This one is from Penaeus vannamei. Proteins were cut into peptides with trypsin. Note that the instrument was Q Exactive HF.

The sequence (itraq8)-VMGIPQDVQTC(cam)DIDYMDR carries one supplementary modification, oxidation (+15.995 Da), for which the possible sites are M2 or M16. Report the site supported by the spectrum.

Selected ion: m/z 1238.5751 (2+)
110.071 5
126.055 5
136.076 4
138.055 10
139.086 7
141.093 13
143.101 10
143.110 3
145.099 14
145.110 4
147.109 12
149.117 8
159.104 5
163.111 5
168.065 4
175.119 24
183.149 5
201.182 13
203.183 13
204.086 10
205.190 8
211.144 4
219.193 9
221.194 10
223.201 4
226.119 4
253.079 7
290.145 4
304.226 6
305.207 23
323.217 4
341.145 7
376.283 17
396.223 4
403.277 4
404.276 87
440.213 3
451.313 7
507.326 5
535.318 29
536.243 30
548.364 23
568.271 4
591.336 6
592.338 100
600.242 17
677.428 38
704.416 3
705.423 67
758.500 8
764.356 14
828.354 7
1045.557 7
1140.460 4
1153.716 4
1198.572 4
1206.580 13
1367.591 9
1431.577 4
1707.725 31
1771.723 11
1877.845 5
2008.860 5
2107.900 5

The modification is located at M16, i.e. (itraq8)-VMGIPQDVQTC(cam)DIDYM(ox)DR. The fragment evidence, b2 at 535.318, b3 at 592.338 and b4 at 705.423, agrees with M16 but not with M2.

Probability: 99%
Ions assigned: Imm-Y = 136.076; y1 = 175.119; internal-IP-28 = 183.149; internal-IP = 211.144; internal-PQ = 226.119; y2 = 290.145; internal-PQD = 341.145; a1 = 376.283; internal-GIPQ = 396.223; b1 = 404.276; internal-PQDV = 440.213; a2 = 507.326; b2 = 535.318; y4-64 = 536.243; internal-PQDVQ = 568.271; b3 = 592.338; y4 = 600.242; a4 = 677.428; b4 = 705.423; y6-64 = 764.356; y6 = 828.354; b7 = 1045.557; y9-64 = 1140.460; y11 = 1431.577; y14-64 = 1707.725; y14 = 1771.723; y17-64 = 2008.860